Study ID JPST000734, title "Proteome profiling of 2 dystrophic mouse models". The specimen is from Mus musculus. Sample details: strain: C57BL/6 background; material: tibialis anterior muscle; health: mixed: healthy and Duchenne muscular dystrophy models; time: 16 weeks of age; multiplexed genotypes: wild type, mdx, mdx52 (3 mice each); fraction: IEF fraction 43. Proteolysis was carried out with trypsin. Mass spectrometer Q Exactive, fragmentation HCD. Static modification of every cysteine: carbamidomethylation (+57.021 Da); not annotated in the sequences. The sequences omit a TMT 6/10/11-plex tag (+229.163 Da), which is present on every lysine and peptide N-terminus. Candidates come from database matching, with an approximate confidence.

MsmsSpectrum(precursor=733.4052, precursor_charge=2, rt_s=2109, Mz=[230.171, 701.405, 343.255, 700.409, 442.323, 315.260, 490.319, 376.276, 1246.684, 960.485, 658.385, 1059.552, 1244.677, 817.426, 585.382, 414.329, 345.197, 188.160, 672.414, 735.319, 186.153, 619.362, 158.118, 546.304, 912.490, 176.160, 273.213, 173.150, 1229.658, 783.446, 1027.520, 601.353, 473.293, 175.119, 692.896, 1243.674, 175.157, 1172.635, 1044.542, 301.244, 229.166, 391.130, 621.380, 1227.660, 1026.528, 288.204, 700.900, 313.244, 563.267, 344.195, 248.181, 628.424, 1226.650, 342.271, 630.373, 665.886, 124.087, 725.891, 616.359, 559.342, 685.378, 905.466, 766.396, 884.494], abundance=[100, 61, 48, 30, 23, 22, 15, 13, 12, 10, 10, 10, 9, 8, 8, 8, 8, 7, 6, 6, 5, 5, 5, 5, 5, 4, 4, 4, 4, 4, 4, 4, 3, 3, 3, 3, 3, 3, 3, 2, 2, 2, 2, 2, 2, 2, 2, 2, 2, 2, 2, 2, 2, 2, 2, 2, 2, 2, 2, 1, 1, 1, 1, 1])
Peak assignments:
whole tag 230.171
a1 315.260
b1 343.255
y1 376.276
int(M(+15.99)EN) 391.130
a2 414.329
b2 442.323
y2-NH3 473.293
y2 490.319
b3 585.382
y3-H2O 601.353
y3 619.362
a4 672.414
b4 700.409
prec-CH4SO 2+ 701.405
y4 766.396
b5-CH4SO 783.446
y5-CH4SO 817.426
b6-CH4SO 912.490
y6-CH4SO 960.485
b7-CH4SO 1026.528
y7-CH4SO 1059.552
Ranked matches:
1) LVE(+14.02)DM(+15.99)ENK (90%)
PTMs: methylation on E3 and oxidation on M5; Molecular formula: C57[13C]8H110N12[15N]2O21S; Monoisotopic mass: 1464.7900 Da; Cleavages seen: 7 of 7; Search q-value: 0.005; Protein: F-actin-capping protein subunit beta (Capzb, P47757); Position in protein: 216-223; Protein's organism: Mus musculus; Measured neutral mass: 1464.796 Da; Stretches of unproven order: none